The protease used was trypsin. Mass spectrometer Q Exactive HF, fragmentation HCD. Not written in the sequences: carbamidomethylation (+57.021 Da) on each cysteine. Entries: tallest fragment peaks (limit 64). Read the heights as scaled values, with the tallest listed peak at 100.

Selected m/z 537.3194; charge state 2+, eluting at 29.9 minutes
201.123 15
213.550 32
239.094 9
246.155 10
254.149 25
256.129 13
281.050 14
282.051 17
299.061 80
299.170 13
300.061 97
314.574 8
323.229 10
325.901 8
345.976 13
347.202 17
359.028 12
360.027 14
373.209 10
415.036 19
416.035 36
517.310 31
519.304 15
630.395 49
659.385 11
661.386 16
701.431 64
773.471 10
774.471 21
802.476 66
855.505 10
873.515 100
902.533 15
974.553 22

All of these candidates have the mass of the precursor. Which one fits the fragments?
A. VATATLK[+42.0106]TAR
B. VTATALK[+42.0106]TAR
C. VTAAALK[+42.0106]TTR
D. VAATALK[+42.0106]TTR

B

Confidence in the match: firm
Annotation:
y8 873.515
y7 802.476
y6 701.431
y5 630.395
y4 517.310
b3-H2O 254.149
y9 974.553
y3 347.202
b2 201.123
y2 246.155
y8-H2O 855.505
b4 373.209